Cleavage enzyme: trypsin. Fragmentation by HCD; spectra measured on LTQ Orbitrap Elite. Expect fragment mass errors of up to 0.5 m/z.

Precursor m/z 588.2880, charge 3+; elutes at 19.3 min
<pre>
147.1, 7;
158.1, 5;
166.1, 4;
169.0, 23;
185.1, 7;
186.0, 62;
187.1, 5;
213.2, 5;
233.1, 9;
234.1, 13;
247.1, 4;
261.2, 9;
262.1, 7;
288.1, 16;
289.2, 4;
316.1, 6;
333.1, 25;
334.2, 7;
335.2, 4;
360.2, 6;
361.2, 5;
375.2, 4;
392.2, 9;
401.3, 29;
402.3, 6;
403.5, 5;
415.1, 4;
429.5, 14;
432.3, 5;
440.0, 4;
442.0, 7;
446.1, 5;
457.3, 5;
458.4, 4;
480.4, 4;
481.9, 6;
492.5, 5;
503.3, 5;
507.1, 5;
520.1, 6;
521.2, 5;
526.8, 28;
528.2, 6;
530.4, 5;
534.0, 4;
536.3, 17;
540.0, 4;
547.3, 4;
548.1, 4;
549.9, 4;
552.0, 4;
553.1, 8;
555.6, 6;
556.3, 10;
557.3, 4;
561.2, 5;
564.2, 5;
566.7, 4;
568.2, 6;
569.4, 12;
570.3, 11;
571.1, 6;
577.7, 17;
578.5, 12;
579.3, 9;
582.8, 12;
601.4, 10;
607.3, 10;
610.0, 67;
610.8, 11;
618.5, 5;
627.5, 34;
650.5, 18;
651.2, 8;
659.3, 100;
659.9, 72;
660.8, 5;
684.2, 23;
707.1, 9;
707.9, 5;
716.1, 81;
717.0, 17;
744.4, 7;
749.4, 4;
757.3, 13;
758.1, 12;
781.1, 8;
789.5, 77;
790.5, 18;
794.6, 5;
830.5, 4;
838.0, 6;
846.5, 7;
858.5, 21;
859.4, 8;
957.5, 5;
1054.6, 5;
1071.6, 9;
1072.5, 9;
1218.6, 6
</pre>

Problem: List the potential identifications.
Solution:
1. ANFLVM[+15.9949]NVNHSQGTSK (0.99)

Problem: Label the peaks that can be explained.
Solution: 147.1 [y1], 234.1 [y2], 392.2 [y4], 520.1 [y5], 607.3 [y6], 744.4 [y7], 858.5 [y8], 957.5 [y9], 1071.6 [y10], 536.3 [y10++], 1218.6 [y11], 610.0 [y11++], 659.3 [y12++], 716.1 [y13++], 789.5 [y14++], 526.8 [y14+++], 846.5 [y15++], 186.0 [b2], 333.1 [b3], 446.1 [b4], 375.2 [y4-NH3], 650.5 [y12-H2O++], 169.0 [b2-NH3], 316.1 [b3-NH3], 158.1 [a2], 859.4 [y8 M+1]